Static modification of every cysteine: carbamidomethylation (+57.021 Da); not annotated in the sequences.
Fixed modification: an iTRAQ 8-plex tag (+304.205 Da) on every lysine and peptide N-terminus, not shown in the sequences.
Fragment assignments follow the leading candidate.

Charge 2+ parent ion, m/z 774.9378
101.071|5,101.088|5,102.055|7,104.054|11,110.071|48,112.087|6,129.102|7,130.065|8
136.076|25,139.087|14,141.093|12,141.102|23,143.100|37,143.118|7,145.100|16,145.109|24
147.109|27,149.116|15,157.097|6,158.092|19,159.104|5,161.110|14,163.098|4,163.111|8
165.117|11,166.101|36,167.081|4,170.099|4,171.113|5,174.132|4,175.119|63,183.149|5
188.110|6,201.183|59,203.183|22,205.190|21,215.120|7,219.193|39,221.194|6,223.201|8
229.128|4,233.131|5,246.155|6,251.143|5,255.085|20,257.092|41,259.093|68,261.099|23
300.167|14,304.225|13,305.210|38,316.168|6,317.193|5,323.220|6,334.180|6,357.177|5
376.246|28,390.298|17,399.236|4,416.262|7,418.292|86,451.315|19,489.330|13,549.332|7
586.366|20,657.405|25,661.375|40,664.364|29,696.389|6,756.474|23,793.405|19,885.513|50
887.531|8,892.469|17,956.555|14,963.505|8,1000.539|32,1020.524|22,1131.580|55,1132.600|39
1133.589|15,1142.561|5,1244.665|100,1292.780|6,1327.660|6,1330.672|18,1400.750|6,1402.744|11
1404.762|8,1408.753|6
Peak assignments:
175.119	y1
246.155	y2
317.193	y3
416.262	y4
586.366	y6
657.405	y7
756.474	y8
885.513	y9
1000.539	y10
1131.580	y11
418.292	b1
549.332	b2
664.364	b3
793.405	b4
892.469	b5
963.505	b6
1020.524	b7
158.092	y1-NH3
229.128	y2-NH3
300.167	y3-NH3
399.236	y4-NH3
390.298	a1
357.177	EVAG internal
102.055	immonium E
104.054	immonium M
112.087	immonium R-NH3
305.210	intact tag
Matches:
* LMDEVAGIVAAR (prob. 99%)
Theoretical neutral mass: 1547.8648 Da | Share of listed intensity explained: 36% | Observed mass: 1547.861 Da

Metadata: The proteins had been digested by trypsin. Data were collected on Q Exactive.